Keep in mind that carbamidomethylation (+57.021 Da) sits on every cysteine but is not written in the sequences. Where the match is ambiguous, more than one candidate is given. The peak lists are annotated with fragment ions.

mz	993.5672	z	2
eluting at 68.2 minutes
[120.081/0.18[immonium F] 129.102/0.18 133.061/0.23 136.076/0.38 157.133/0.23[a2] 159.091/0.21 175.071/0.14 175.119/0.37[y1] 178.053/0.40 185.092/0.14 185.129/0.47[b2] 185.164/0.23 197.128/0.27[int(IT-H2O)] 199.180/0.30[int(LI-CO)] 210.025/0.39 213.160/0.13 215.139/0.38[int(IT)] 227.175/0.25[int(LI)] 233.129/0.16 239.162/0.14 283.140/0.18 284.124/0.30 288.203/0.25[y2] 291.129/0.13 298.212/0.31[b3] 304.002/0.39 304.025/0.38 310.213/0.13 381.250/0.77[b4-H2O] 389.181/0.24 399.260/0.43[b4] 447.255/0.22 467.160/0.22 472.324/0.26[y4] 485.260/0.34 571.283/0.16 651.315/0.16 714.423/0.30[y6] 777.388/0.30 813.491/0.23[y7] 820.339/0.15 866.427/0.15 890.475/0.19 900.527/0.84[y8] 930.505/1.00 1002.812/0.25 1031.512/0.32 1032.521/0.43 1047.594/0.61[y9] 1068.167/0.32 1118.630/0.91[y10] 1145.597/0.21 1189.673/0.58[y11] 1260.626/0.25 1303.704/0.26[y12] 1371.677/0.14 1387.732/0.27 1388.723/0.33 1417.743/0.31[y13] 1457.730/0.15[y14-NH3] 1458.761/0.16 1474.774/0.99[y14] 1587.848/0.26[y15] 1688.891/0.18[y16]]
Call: ALITLGNNAAFSVNQAIIR (strong)
Mods: none
Chemical formula: C88H148N26O26
From protein: Armadillo repeat-containing protein 10 (ARMC10, Q8N2F6)
Taxon: Homo sapiens
Neutral mass: 1985.120 Da
Residues the ladder does not order: A1-L2, N14-Q15, A16-I17

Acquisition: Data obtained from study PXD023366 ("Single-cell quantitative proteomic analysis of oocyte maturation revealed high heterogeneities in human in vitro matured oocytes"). The sample was prepared from Homo sapiens. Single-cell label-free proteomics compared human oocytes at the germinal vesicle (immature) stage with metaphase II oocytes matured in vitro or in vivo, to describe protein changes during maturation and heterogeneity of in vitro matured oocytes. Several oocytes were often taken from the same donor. Sample conditions: material: oocyte (single cell); time: metaphase II; treatment: in vitro maturation. enzyme=trypsin. Precursors were fragmented using HCD; instrument: Q Exactive HF.